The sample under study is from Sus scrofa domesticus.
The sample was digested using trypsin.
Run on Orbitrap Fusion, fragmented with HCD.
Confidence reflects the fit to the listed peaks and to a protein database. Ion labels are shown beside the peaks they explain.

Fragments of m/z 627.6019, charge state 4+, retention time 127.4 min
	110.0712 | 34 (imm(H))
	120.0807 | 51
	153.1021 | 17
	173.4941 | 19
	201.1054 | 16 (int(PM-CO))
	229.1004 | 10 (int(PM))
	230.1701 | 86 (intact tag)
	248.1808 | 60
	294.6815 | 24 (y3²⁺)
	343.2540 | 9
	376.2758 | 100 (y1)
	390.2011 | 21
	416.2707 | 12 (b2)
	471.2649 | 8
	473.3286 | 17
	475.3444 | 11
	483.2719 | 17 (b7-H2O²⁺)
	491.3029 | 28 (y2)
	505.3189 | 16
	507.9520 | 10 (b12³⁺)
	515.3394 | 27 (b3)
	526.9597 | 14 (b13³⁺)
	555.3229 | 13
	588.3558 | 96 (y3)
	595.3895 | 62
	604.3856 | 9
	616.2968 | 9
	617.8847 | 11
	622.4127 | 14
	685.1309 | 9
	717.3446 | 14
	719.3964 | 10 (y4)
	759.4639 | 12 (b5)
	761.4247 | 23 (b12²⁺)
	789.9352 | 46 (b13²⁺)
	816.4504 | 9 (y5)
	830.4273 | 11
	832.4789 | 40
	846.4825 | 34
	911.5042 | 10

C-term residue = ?
The residue is lysine (K).

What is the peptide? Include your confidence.
(tmt)-SVVLMSHLGRPDGIPMPDK(tmt), probability 0.99

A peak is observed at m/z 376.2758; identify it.
Peak m/z 376.2758 -> y1: the last residue (K), charge 1+.

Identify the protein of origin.
Phosphoglycerate kinase 1 (PGK1, Q7SIB7), residues 57 to 75 (shared; other genes: 4).